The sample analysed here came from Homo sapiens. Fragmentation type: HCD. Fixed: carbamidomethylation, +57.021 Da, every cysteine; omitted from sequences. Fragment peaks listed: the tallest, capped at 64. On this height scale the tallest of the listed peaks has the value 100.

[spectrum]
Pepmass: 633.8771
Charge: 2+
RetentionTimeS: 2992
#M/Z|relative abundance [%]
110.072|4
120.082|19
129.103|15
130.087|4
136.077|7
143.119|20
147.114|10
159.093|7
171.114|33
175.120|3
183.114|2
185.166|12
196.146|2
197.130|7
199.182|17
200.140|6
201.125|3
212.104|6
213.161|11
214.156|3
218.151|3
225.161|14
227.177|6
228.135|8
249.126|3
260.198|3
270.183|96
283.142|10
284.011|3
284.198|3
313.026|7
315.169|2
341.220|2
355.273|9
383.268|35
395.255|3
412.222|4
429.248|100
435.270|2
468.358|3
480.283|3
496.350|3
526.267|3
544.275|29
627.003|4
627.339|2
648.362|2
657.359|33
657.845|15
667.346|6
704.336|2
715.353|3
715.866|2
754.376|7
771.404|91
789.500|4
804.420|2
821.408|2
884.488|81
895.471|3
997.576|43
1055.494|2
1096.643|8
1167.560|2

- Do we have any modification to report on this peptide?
  Modifications to report: none.

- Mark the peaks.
  y1	147.114
y2	218.151
y4	429.248
y5	544.275
y6	657.359
y7	771.404
y8	884.488
y9	997.576
y10	1096.643
b2	171.114
b3	270.183
b4	383.268
b5	496.350
y1-H2O	129.103
y1-NH3	130.087
y2-H2O	200.140
y2-NH3	201.125
y3-NH3	315.169
y4-NH3	412.222
y5-H2O	526.267
y7-NH3	754.376
a2	143.119
a4	355.273
a5	468.358
internal LV-CO	185.166
internal LI-CO	199.182
internal PN	212.104
internal LV	213.161
internal LI	227.177
internal IN	228.135
internal PNA	283.142
internal LIN	341.220

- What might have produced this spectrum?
    GLVLINIDPNAK	0.99

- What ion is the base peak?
  Ion y4 is the peak at m/z 429.248: the last 4 residues (PNAK), charge 1+.